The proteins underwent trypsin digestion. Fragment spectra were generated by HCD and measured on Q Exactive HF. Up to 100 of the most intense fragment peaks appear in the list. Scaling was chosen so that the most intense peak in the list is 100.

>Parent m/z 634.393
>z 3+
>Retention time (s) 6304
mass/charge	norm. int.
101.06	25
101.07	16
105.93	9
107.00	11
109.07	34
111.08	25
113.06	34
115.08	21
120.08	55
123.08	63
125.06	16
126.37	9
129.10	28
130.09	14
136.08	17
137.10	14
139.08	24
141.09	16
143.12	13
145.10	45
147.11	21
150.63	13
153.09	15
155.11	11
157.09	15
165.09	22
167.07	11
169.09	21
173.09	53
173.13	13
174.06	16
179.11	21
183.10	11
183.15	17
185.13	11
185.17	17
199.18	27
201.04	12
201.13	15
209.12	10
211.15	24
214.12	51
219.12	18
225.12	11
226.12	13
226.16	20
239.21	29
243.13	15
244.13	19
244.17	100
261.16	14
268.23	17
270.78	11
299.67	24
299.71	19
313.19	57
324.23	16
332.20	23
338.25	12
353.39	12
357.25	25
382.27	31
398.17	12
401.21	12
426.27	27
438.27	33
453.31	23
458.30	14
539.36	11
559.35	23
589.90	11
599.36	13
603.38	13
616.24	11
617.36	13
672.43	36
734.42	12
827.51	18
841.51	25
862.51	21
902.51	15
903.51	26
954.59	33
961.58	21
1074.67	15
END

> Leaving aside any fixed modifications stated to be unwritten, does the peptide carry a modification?
Yes. What should be reported: oxidation to kynurenine on W11.

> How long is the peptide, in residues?
17 residues long.

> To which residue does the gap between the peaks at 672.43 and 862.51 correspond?
Peak-to-peak difference 190.08; matches tryptophan (W) with oxidation to kynurenine, residue mass 190.07.

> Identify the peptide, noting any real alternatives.
TAAFLIPLLVW(kyn)ITTLPK
Match confidence: probable, 90%
Not ruled out: nothing close

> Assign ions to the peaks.
120.08 -> imm(F); 129.10 -> y1-18; 130.09 -> y1-17; 145.10 -> a2; 147.11 -> y1; 173.09 -> b2; 226.12 -> b3-18; 226.16 -> y2-18; 244.13 -> b3; 244.17 -> y2; 324.23 -> internal LIP; 332.20 -> internal AFL; 357.25 -> y3; 458.30 -> y4; 559.35 -> y5; 599.36 -> b6-18; 617.36 -> b6; 672.43 -> y6; 827.51 -> b8; 862.51 -> y7; 961.58 -> y8; 1074.67 -> y9

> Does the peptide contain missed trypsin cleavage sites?
No, none.

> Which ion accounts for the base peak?
Peak at m/z 244.17, assigned y2: the last 2 residues (PK), charge 1+.

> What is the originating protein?
Probable ATP-dependent RNA helicase DDX23 (DDX23, Q9BUQ8), residues 442 to 458.